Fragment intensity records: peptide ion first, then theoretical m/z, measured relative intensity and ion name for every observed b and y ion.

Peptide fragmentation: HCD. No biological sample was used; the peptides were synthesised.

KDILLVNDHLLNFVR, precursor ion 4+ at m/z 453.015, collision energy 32
pic 175.119 intensité 0.357 "y(1)" | pic 211.132 intensité 0.043 "y(3)++" | pic 244.129 intensité 0.494 "b(2)" | pic 274.187 intensité 0.248 "y(2)" | pic 357.213 intensité 0.836 "b(3)" | pic 421.256 intensité 0.252 "y(3)" |
pic 449.767 intensité 0.537 "y(7)++" | pic 470.297 intensité 1.000 "b(4)" | pic 507.280 intensité 0.167 "y(8)++" | pic 524.793 intensité 0.140 "b(9)++" | pic 535.299 intensité 0.490 "y(4)" | pic 564.301 intensité 0.625 "y(9)++" |
pic 581.335 intensité 0.034 "b(10)++" | pic 583.381 intensité 0.722 "b(5)" | pic 613.836 intensité 0.473 "y(10)++" | pic 637.877 intensité 0.010 "b(11)++" | pic 648.383 intensité 0.908 "y(5)" | pic 670.378 intensité 0.093 "y(11)++" |
pic 682.450 intensité 0.030 "b(6)" | pic 694.898 intensité 0.011 "b(12)++" | pic 761.467 intensité 0.662 "y(6)" | pic 898.526 intensité 0.160 "y(7)" | pic 911.520 intensité 0.036 "b(8)" | pic 1013.553 intensité 0.076 "y(8)" |
pic 1048.579 intensité 0.019 "b(9)" | pic 1127.596 intensité 0.033 "y(9)"

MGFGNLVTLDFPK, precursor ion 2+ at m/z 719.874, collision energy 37
pic 147.113 intensité 0.141 "y(1)" | pic 189.069 intensité 0.255 "b(2)" | pic 244.166 intensité 1.000 "y(2)" | pic 336.138 intensité 0.097 "b(3)" | pic 391.234 intensité 0.462 "y(3)" | pic 393.159 intensité 0.042 "b(4)" |
pic 410.234 intensité 0.016 "y(7)++" | pic 506.261 intensité 0.212 "y(4)" | pic 507.202 intensité 0.028 "b(5)" | pic 619.345 intensité 0.141 "y(5)" | pic 620.286 intensité 0.033 "b(6)" | pic 719.354 intensité 0.010 "b(7)" |
pic 720.393 intensité 0.469 "y(6)" | pic 819.461 intensité 0.415 "y(7)" | pic 932.545 intensité 0.122 "y(8)" | pic 1046.588 intensité 0.061 "y(9)" | pic 1103.609 intensité 0.150 "y(10)" | pic 1250.678 intensité 0.021 "y(11)" |
pic 1307.699 intensité 0.042 "y(12)"

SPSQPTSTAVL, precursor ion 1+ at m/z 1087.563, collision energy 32
pic 185.092 intensité 0.353 "b(2)" | pic 272.124 intensité 0.156 "b(3)" | pic 400.183 intensité 0.843 "b(4)" | pic 598.283 intensité 0.257 "b(6)" | pic 688.388 intensité 1.000 "y(7)" | pic 857.400 intensité 0.322 "b(9)" |
pic 956.468 intensité 0.231 "b(10)"

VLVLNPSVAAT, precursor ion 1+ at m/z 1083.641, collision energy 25
pic 191.103 intensité 0.004 "y(2)" | pic 213.160 intensité 0.089 "b(2)" | pic 262.140 intensité 0.003 "y(3)" | pic 312.228 intensité 0.175 "b(3)" | pic 361.208 intensité 0.015 "y(4)" | pic 425.312 intensité 0.085 "b(4)" |
pic 448.240 intensité 0.007 "y(5)" | pic 539.355 intensité 0.311 "b(5)" | pic 545.293 intensité 1.000 "y(6)" | pic 636.408 intensité 0.043 "b(6)" | pic 659.336 intensité 0.135 "y(7)" | pic 723.440 intensité 0.095 "b(7)" |
pic 772.420 intensité 0.031 "y(8)" | pic 822.508 intensité 0.186 "b(8)" | pic 871.488 intensité 0.012 "y(9)" | pic 893.545 intensité 0.126 "b(9)" | pic 964.583 intensité 0.091 "b(10)" | pic 984.572 intensité 0.001 "y(10)"

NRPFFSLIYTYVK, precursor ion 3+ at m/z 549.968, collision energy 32
pic 147.113 intensité 0.169 "y(1)" | pic 246.181 intensité 0.137 "y(2)" | pic 271.151 intensité 0.090 "b(2)" | pic 375.190 intensité 0.111 "b(6)++" | pic 409.245 intensité 0.241 "y(3)" | pic 510.292 intensité 0.268 "y(4)" |
pic 515.273 intensité 0.323 "b(4)" | pic 662.341 intensité 0.241 "b(5)" | pic 673.356 intensité 1.000 "y(5)" | pic 749.373 intensité 0.630 "b(6)" | pic 786.440 intensité 0.717 "y(6)" | pic 862.457 intensité 0.586 "b(7)" |
pic 899.524 intensité 0.133 "y(7)" | pic 975.541 intensité 0.073 "b(8)" | pic 986.556 intensité 0.078 "y(8)"